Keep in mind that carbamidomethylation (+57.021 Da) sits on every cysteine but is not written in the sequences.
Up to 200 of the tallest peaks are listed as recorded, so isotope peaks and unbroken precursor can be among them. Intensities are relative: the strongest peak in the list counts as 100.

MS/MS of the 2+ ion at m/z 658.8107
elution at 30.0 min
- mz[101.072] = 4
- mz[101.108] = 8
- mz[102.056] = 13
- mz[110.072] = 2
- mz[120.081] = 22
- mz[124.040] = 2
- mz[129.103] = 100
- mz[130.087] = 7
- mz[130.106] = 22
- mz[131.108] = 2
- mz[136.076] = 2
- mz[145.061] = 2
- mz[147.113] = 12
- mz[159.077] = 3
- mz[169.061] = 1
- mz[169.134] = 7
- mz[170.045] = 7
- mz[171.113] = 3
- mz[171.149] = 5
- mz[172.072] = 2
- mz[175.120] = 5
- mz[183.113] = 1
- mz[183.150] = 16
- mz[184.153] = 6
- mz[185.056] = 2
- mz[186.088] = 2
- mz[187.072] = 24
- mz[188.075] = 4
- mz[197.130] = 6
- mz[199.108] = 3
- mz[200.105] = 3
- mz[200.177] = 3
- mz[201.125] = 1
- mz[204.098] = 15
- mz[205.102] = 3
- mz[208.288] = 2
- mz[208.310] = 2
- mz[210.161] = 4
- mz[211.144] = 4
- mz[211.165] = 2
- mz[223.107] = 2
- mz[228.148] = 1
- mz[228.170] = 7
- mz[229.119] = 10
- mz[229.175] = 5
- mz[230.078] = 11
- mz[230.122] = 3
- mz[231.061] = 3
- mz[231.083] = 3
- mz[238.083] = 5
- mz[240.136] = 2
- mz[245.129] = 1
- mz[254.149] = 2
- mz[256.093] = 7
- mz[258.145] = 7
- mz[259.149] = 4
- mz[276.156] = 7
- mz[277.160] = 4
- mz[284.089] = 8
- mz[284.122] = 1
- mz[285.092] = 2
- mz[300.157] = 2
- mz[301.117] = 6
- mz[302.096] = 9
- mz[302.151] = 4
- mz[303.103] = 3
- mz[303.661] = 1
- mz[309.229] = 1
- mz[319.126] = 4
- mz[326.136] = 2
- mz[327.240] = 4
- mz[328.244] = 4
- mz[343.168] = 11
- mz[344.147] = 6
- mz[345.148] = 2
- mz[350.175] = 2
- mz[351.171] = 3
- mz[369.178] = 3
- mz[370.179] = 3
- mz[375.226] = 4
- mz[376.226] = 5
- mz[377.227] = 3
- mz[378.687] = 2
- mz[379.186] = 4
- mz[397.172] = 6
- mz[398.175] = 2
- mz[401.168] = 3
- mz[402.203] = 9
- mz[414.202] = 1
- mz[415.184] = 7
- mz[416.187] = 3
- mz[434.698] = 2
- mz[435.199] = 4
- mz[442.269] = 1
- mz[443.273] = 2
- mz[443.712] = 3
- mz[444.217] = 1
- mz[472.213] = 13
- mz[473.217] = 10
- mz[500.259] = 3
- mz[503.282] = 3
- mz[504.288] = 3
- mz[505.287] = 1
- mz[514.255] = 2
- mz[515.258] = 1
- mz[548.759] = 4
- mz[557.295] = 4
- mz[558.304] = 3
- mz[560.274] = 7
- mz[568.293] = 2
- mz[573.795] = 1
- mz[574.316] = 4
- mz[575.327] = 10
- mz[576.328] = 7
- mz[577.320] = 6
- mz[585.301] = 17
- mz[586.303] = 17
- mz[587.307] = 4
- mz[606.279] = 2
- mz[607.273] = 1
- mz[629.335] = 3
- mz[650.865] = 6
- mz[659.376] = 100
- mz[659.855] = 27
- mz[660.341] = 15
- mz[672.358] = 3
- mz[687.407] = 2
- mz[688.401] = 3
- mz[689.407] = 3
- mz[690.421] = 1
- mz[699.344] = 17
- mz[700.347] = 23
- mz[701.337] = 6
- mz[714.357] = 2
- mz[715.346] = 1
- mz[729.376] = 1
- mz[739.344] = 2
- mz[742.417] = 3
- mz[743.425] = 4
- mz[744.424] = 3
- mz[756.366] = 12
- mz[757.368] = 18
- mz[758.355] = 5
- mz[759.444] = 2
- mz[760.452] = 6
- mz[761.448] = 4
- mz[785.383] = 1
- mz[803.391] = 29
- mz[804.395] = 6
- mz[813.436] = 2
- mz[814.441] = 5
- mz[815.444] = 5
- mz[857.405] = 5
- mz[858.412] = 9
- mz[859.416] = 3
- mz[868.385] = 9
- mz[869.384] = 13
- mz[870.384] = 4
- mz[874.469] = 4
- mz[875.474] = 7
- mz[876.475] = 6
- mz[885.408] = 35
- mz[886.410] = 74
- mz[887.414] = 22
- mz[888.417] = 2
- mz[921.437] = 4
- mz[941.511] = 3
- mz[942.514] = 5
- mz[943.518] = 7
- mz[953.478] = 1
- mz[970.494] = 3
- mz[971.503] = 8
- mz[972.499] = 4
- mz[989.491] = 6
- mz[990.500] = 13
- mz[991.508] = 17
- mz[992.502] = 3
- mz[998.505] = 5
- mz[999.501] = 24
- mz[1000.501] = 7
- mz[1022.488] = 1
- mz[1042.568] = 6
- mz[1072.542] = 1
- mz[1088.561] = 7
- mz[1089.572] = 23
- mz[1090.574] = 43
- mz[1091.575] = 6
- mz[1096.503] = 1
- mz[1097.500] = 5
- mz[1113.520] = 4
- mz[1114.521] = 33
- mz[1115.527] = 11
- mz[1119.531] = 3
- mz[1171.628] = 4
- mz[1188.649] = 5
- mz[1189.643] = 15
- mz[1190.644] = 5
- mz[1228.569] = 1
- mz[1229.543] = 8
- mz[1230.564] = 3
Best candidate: RADELNGELDNA, 99%
Modifications: none
Molecular formula: C52H85N17O23
Mass error: +4.9 ppm
Explained intensity: 14%
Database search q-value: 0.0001
Order not fixed by the main ion series: R1-A2, D3-E4, N11-A12
Assigned peaks:
* 885.408 = b8
* 187.072 = y2-NH3
* 585.301 = b5
* 699.344 = b6
* 204.098 = y2
* 472.213 = b4
* 102.056 = imm. E
* 756.366 = b7
* 302.096 = y3-NH3
* 868.385 = b8-NH3
* 415.184 = y4-NH3
* 301.117 = y3-H2O
* 1113.520 = b10
* 319.126 = y3
* 188.075 = y2-NH3 isotope
* 416.187 = y4-NH3 isotope
* 205.102 = y2 isotope
* 378.687 = b7 2+
* 434.698 = b8-NH3 2+
* 739.344 = b7-NH3
* 186.088 = y2-H2O
* 350.175 = b6 2+
* 414.202 = y4-H2O
* 1096.503 = b10-NH3
* 228.148 = b2
Likely also present: KVVDDAIAQVEK, 2+, precursor 657.87. Ions: y1 147.113, b2 228.170, y2 276.156, b3 327.240, y3 375.226, b4 442.269, y4 503.282, b5 557.295, y6 687.407

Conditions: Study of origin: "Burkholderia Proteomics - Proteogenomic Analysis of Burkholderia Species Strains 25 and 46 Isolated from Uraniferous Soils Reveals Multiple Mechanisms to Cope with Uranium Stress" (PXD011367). Derived from Burkholderia sp. H5.7(2011). Experimental condition: strain: SRS-46; genome: SAMN08567954; material: cells; treatment: untreated (no uranium); dose: 0 µM uranium; time: 1 day; medium: 4 M medium with 0.04% yeast extract. Cleavage enzyme: trypsin. The mass spectrometer used for acquisition was Q Exactive.